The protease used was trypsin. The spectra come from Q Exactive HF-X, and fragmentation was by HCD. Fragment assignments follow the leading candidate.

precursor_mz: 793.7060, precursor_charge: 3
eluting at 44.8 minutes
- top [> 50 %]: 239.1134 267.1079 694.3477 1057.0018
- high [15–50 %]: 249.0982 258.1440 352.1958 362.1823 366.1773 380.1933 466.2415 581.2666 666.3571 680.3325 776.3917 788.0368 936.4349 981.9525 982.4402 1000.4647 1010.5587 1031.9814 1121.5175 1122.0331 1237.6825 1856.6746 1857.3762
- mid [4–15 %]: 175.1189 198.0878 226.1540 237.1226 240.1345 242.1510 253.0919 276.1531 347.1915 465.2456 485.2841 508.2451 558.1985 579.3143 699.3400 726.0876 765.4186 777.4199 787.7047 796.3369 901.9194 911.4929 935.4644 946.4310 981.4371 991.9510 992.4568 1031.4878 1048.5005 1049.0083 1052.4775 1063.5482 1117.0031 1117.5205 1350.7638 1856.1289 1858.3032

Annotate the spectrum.
y2+ = 276.1531, y3+ = 347.1915, y8+ = 935.4644, y9+ = 1063.5482, y16++ = 936.4349, y17++ = 1000.4647, y18++ = 1057.0018, y19++ = 1121.5175, b2+ = 267.1079, b3+ = 380.1933, b4+ = 508.2451, b7+ = 796.3369, b18++ = 1052.4775, b19++ = 1117.0031, y2-H2O+ = 258.1440, y17-NH3++ = 991.9510, y18-NH3++ = 1048.5005, b2-H2O+ = 249.0982, b3-H2O+ = 362.1823, a2+ = 239.1134, a3+ = 352.1958, precursor-H2O+++ = 787.7047, precursor-NH3+++ = 788.0368, internal LQ = 242.1510, y17-NH3++ isotope = 992.4568, y18-NH3++ isotope = 1049.0083

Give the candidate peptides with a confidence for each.
HELQANCYEEVKDRCTLAEK
Probability: 99%

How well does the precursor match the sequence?
Referenced to the computed m/z of 793.7071, the error is -1.4 ppm.

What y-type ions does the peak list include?
y2, y3, y8, y9, y16, y17, y18 and y19.

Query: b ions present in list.
b2, b3, b4, b7, b18 and b19.

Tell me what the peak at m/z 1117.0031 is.
m/z: 1117.0031 | Ion: b19++ | Description: the first 19 residues (HELQANCYEEVKDRCTLAE), charge 2+